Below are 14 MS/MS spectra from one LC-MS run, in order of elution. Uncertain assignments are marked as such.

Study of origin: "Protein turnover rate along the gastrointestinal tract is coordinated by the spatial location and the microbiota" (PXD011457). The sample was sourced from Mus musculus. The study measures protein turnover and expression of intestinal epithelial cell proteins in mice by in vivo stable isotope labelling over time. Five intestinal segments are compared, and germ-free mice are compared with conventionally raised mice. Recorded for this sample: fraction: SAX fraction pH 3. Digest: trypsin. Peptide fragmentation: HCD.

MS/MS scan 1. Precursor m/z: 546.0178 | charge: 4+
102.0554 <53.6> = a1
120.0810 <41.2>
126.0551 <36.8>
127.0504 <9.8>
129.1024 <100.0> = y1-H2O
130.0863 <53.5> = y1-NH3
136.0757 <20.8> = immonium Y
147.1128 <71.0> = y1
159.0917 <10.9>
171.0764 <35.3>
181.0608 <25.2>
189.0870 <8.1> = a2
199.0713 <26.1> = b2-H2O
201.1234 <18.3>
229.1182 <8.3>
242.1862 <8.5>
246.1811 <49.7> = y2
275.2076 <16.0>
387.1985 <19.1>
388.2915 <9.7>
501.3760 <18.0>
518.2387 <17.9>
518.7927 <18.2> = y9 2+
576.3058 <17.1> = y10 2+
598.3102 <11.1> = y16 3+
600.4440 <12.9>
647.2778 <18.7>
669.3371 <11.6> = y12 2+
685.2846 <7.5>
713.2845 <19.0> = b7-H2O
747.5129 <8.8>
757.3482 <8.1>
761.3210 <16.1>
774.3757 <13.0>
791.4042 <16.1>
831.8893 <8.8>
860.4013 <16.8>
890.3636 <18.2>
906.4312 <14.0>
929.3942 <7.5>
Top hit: ESGN[Deamidated]GRELGEDGLRAYTEVK [more likely than not]

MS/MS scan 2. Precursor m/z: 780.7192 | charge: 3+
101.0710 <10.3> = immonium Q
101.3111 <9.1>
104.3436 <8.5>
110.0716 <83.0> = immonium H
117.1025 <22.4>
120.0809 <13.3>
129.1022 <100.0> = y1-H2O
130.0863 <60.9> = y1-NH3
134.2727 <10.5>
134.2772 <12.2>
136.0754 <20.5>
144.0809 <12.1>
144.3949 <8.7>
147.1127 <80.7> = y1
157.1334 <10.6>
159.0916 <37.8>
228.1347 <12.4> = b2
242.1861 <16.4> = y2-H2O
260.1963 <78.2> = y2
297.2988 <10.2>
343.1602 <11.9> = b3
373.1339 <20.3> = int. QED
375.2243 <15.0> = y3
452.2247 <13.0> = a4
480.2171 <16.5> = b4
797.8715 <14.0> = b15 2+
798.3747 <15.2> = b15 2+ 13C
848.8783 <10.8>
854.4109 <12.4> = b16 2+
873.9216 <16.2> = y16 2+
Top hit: VQDHLNSLRAC[Carbamidomethyl]GGDAIQEDLK selected as M+1 [highly likely]
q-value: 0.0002 | Residues the ladder does not order: V1-Q2, N6-A15, Q17-E18

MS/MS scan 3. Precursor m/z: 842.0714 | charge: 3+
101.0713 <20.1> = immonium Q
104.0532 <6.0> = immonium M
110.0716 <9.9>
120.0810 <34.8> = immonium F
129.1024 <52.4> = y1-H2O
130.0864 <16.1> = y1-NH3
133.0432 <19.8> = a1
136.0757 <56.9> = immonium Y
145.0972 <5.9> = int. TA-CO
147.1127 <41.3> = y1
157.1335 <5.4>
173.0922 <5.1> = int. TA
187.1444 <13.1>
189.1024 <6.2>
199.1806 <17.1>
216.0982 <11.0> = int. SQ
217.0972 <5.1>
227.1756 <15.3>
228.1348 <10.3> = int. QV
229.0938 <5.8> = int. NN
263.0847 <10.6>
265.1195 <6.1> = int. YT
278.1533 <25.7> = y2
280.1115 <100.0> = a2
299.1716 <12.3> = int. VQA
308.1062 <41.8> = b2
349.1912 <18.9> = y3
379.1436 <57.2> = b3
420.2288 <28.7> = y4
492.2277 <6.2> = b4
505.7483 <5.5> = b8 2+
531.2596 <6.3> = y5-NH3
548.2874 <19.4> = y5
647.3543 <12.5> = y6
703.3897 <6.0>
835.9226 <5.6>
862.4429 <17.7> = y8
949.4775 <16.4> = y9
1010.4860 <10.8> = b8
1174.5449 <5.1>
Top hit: C[Carbamidomethyl]FALYRQAYTANNSSQVQAAMK selected as M+2 [almost certain]
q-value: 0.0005 | Residues the ladder does not order: C1-F2, Y5-A8, Y9-N13, S15-Q16

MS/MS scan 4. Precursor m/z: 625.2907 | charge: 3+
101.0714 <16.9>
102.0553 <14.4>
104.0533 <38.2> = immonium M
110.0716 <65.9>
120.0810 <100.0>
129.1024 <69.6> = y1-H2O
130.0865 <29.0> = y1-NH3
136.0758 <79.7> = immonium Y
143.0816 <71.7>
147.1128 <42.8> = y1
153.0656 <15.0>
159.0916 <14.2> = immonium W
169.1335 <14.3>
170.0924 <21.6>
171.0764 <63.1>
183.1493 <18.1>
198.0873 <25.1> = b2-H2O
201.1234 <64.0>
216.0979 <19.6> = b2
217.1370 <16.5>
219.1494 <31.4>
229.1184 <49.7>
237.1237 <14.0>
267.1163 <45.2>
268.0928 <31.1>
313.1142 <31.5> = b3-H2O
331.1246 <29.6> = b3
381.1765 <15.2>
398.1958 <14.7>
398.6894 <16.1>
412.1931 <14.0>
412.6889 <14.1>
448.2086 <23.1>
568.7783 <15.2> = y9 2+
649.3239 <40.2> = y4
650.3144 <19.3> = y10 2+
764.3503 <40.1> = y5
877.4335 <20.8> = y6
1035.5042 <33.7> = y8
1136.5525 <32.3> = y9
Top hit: [Carbamidomethyl]-GTDIMYTGTLDC[Carbamidomethyl]WRK [more likely than not]

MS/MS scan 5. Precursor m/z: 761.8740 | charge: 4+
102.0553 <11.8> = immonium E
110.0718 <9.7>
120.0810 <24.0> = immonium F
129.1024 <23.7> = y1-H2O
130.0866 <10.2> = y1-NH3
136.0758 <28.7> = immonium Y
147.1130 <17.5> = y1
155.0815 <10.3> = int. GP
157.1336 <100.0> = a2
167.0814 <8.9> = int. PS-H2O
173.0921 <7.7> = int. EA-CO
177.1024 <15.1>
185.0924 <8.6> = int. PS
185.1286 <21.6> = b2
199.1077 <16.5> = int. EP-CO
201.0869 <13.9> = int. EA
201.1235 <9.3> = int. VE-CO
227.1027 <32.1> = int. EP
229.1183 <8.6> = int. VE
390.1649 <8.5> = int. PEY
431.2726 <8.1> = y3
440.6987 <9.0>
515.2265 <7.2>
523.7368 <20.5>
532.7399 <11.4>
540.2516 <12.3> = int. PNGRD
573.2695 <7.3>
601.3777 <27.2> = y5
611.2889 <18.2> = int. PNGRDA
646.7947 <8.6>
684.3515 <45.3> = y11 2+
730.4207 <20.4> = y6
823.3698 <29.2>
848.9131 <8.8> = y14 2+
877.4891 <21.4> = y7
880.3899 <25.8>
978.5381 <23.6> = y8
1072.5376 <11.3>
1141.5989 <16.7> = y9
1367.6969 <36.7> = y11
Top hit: ALPNGRDAPDGPSVEAEPEYTFEGLRQK selected as M+1 [more likely than not]; or ALPN[Deamidated]GRDAPDGPSVEAEPEYTFEGLRQK [less likely]

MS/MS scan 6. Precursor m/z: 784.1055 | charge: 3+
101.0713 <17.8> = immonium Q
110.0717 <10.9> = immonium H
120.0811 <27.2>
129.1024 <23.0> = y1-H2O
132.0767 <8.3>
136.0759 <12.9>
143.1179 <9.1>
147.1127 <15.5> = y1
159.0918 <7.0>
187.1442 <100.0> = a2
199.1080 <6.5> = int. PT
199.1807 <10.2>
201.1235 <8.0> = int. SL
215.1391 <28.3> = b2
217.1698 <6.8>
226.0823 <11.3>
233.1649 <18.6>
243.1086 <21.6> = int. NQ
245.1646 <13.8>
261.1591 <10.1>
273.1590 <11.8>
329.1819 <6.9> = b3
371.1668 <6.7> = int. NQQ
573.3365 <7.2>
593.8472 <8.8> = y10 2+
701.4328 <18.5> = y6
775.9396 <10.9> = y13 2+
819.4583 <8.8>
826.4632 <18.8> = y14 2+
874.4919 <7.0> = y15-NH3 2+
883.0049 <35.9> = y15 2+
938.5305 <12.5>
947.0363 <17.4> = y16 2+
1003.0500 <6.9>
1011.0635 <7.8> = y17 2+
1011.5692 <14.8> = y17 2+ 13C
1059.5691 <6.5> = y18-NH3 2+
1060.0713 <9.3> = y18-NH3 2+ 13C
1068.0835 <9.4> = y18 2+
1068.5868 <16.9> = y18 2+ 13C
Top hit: TLNQQLTNHIRESLPTLRSK selected as M+1 [highly likely]
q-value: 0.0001 | Residues the ladder does not order: T1-L2, N8-I10, R11-L14, P15-S19

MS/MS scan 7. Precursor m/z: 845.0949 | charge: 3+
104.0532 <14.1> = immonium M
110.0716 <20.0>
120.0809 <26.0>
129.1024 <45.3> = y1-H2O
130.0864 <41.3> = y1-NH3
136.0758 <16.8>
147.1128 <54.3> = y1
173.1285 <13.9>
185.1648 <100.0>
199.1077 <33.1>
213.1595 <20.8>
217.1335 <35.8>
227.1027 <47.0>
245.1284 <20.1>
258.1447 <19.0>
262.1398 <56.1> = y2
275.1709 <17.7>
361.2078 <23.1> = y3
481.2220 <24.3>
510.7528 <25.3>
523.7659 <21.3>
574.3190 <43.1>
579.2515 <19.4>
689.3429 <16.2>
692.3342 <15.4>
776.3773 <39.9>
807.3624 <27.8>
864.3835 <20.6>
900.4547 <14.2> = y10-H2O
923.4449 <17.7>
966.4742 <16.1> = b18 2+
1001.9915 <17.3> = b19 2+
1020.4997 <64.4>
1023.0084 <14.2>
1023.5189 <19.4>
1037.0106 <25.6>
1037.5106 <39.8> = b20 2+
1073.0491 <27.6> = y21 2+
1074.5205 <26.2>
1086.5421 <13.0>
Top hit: EVC[Carbamidomethyl]TVVARRAAQ[Deamidated]LC[Carbamidomethyl]GAGMAAVVDK [less likely]

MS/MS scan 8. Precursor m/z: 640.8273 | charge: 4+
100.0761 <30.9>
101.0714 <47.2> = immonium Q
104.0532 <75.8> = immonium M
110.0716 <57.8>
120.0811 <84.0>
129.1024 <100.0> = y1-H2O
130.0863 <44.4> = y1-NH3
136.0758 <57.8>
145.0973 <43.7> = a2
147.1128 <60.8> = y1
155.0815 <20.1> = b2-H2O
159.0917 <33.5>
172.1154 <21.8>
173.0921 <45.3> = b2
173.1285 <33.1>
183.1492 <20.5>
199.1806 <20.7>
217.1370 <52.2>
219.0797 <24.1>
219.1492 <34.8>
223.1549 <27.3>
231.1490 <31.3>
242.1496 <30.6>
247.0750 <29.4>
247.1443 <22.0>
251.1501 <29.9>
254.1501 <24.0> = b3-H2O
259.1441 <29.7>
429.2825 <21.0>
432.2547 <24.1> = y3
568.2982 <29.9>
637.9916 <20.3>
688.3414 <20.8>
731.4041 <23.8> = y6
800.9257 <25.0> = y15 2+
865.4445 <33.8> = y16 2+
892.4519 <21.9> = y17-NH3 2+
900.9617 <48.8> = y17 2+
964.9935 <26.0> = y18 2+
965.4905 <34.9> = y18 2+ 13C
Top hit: ATVDMLQAEGGRIAQSAELADREK selected as M+1 [highly likely]
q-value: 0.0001 | Residues the ladder does not order: A1-T2, V3-L6, G10-E18, L19-D21, R22-E23

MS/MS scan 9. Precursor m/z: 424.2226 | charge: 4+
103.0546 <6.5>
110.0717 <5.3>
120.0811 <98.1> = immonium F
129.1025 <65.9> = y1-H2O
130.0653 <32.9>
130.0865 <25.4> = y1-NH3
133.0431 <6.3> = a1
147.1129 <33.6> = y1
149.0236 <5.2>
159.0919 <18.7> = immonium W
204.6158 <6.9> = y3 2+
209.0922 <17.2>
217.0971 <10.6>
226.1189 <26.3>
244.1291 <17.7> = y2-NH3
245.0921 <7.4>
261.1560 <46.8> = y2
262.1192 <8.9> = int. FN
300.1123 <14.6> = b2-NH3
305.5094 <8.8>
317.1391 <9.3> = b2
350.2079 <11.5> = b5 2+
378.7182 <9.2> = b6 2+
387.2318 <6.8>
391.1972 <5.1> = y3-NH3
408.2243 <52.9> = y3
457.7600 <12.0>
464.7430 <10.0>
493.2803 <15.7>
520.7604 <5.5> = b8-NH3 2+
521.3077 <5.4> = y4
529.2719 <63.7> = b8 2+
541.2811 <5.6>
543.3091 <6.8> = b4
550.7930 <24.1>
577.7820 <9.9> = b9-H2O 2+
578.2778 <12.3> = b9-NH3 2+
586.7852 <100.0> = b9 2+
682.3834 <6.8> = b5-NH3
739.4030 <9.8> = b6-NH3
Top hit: C[Carbamidomethyl]RLIRGWDDLFNK selected as M+1 [almost certain]
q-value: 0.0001 | Residues the ladder does not order: C1-R2, W7-D8

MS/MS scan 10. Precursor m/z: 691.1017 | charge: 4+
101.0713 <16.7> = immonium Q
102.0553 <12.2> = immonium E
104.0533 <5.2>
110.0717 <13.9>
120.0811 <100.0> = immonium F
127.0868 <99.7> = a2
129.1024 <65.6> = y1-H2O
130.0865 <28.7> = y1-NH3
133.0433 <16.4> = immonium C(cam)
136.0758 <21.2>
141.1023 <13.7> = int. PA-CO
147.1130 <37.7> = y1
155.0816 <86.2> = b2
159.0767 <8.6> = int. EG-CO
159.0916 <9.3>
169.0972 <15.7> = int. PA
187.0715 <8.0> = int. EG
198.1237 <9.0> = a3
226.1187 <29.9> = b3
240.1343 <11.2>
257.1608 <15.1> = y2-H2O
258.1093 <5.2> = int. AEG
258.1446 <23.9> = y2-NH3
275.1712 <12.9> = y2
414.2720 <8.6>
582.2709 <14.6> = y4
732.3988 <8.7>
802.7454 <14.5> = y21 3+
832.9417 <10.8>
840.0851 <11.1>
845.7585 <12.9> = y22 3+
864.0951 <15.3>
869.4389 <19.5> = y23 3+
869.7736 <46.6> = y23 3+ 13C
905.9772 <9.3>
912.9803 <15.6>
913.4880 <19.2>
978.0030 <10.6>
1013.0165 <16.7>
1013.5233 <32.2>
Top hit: GPAEGVLTLRARPPSEGEFVDC[Carbamidomethyl]FQK selected as M+1 [highly likely]
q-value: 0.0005 | Residues the ladder does not order: G1-P2, G5-D21, C22-F23

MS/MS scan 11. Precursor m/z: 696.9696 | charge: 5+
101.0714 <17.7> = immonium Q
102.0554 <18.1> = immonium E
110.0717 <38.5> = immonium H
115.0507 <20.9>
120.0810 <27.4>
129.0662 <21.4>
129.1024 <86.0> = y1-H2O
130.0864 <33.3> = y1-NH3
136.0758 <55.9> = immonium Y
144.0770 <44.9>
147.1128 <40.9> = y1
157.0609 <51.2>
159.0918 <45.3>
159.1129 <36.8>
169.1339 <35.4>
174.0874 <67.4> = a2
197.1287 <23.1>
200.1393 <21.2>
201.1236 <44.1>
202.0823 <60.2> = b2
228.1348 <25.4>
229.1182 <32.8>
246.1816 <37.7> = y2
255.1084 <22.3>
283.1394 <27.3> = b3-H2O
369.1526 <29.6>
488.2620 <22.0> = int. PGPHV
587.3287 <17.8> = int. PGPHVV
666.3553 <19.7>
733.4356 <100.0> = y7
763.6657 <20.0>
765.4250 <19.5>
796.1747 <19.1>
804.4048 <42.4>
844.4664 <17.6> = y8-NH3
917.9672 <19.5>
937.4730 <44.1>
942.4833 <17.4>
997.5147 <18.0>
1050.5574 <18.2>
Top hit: NSVELLVEDRGNQVYRC[Carbamidomethyl]VYKPVQPGPHVVK selected as M+1 [less likely]; or NSVELLVEDRGN[Deamidated]QVYRC[Carbamidomethyl]VYKPVQPGPHVVK [less likely]

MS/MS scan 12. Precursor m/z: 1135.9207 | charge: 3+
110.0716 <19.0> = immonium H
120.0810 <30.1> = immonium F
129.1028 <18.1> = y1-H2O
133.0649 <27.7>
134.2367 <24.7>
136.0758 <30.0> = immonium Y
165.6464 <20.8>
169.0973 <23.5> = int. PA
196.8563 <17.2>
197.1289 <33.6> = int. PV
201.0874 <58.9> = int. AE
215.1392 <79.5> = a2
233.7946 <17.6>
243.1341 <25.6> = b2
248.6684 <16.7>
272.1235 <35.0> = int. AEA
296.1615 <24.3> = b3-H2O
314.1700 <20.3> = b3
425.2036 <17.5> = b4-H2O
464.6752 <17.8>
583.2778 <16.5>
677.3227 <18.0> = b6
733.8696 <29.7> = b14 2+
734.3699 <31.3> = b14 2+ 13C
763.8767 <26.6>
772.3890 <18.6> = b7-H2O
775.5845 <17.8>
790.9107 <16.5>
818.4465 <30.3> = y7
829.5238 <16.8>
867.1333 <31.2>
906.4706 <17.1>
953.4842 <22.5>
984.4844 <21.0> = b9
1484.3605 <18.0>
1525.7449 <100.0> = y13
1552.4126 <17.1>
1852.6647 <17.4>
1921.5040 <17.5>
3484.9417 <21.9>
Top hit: EIAEAYLGHPVTNAVITVPAYFNDSQRQATK selected as M+2 [about even]

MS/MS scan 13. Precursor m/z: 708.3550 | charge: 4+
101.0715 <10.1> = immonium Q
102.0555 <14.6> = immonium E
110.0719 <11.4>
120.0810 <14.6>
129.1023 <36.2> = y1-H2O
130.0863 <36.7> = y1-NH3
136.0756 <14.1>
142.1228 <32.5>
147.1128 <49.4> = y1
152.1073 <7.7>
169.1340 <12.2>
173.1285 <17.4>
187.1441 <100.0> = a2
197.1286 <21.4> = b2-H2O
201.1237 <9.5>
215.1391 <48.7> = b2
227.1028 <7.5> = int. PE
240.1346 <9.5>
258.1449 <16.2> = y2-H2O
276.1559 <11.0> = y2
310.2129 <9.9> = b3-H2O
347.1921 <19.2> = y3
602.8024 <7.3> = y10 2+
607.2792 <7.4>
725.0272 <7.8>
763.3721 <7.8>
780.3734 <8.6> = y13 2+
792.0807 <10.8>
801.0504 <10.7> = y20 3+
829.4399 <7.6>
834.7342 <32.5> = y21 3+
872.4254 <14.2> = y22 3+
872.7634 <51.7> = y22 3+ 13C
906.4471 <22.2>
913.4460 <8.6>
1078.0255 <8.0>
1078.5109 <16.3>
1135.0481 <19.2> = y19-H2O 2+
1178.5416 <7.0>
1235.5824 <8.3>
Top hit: ITITNDQNRLTPEEIERMVNDAEK selected as M+1 [less likely]; or ITITN[Deamidated]DQNRLTPEEIERMVNDAEK [less likely]; or ITITNDQN[Deamidated]RLTPEEIERMVNDAEK [less likely]

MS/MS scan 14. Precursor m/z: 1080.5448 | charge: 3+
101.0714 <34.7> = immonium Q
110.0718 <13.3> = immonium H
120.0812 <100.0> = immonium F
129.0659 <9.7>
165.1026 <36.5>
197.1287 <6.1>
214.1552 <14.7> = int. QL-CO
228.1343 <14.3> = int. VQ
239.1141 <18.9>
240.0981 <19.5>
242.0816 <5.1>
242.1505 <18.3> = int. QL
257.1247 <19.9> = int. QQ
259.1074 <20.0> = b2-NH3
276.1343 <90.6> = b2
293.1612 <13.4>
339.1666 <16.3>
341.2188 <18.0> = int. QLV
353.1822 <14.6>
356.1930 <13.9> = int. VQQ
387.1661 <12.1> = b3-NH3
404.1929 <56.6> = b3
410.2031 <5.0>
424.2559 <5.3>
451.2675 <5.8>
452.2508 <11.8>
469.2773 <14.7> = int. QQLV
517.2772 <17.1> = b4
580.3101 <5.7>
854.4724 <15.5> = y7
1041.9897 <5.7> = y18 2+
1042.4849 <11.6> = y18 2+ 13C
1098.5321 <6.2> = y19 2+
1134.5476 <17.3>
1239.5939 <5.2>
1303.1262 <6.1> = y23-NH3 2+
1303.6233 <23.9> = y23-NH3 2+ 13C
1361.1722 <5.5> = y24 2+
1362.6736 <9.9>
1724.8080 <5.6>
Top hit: FQQLVQQVALGTMAHC[Carbamidomethyl]QNLTDRLSTYSK selected as M+2 [about even]